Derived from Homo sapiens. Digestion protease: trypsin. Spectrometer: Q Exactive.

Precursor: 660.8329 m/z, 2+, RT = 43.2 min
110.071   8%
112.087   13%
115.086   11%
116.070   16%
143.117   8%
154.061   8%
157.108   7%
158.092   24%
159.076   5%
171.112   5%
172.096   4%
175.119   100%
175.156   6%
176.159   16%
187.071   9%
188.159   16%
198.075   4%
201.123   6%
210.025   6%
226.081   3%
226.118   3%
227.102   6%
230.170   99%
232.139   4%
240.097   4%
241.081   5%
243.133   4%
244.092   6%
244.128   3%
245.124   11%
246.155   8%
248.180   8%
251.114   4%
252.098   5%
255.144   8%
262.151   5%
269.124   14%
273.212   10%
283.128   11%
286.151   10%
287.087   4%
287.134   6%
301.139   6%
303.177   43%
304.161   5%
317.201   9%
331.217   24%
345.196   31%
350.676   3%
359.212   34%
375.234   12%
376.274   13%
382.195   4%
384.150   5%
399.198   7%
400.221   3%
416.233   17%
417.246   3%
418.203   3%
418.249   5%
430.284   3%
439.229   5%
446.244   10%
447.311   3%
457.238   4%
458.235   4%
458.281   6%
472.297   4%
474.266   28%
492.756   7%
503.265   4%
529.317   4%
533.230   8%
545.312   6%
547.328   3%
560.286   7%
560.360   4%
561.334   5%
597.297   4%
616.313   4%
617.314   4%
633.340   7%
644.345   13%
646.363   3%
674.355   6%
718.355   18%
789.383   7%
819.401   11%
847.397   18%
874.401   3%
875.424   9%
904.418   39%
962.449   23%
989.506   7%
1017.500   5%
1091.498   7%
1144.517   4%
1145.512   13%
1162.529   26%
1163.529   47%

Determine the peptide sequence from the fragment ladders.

For the precursor at m/z 660.8329 in charge state 2+, the neutral mass is 1319.651 Da.

From the C-terminus, the y series, with water plus one proton (19.018) as its origin:
y1 175.119: +156.101 = R
y2 304.161: +129.042 = E
y3 417.246: +113.085 = L/I
y4 474.266: +57.020 = G
y 875.424: +401.158 = a gap that this step does not resolve
y 962.449: +87.025 = S
Mass difference, last y ion to MH+: 358.21 = E with the terminal +229.16

Reading from the N-terminal end, the b series starts at a proton (1.007):
b1 359.212: +358.205 = E with the terminal +229.16
b2 446.244: +87.032 = S
b3 503.265: +57.021 = G
b4 560.286: +57.021 = G
b6 718.355: +158.069 = possibly A + S, or G + T (order not shown)
b7 847.397: +129.042 = E
b8 904.418: +57.021 = G
b9 1017.500: +113.082 = L/I
Difference between MH+ less water and the last b ion: 285.15 = possibly E + R, or V + W (order not shown)

Result: [TMT6plex]-ESGG<158.069>EGLER, incomplete where a mass is shown. Mass does not tell L from I, so L stands for either.

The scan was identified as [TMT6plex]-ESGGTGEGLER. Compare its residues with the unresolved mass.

TG accounts for the 158.069 gap (calc. 158.069).
Its calculated mass is 1319.652 Da, and the precursor gives 1319.651.

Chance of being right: 99%
Annotated peaks:
ion	m/z
y1	175.119
intact tag	230.170
b8	904.418
b1	359.212
y4	474.266
a1	331.217
y1-NH3	158.092
y10	962.449
b7	847.397
b6	718.355
imm R-NH3	112.087
a7	819.401
b2	446.244
y2-H2O	286.151
y9	875.424
b4	560.286
a9	989.506
y1-H2O	157.108
GEG internal	244.092
y2-NH3	287.134
y2	304.161
b9	1017.500
a2	418.249
b3	503.265
y4-NH3	457.238
y3-NH3	400.221
y3	417.246
GEG-H2O internal	226.081